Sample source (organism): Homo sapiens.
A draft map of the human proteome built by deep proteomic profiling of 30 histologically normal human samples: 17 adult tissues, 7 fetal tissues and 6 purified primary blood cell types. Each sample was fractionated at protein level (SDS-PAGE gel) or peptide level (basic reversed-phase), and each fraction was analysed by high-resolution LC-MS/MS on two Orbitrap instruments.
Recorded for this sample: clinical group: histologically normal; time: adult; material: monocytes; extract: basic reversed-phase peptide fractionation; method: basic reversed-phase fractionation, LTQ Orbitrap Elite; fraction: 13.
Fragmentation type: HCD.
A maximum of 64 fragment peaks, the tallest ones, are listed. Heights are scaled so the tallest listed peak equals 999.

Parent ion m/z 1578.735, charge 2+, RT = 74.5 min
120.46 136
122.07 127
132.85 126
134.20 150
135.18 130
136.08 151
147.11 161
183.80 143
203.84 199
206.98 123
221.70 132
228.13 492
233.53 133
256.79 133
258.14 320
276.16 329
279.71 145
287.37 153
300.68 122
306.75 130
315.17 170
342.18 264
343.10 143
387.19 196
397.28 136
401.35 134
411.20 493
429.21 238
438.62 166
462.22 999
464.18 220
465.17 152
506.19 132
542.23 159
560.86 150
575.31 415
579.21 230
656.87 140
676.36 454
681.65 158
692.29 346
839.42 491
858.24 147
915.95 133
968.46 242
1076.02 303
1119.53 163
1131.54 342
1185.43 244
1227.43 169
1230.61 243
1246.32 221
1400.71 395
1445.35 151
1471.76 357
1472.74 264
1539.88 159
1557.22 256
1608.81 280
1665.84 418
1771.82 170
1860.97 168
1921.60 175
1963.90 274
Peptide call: (carb)-ALNSFDDLSPDC(cam)LGHAGLVYEYTLGEEK
Match probability: 0.99
Modified residues: carbamylation on the N-terminus and carbamidomethylation on C12
Calculated monoisotopic mass: 3155.4394 Da
Share of listed intensity explained: 56%
Protein: T-complex protein 1 subunit zeta (CCT6A, P40227)
Location: 332-359
Precursor neutral mass: 3155.455 Da
Residues the ladder does not order: A1-L2, F5-L8, P10-L13, G17-L18, G25-E26
Identified fragments:
imm(Y)	136.08
y1	147.11
b2	228.13
y2-H2O	258.14
y2	276.16
internal LNS	315.17
b3	342.18
y3-H2O	387.19
b4-H2O	411.20
b4	429.21
y4	462.22
internal NSFD	464.18
internal SFDD	465.17
y5	575.31
y6	676.36
y7	839.42
y8	968.46
y19 2+	1076.02
y20 2+	1119.53
y9	1131.54
y10	1230.61
y12	1400.71
y13	1471.76
y14	1608.81
y15	1665.84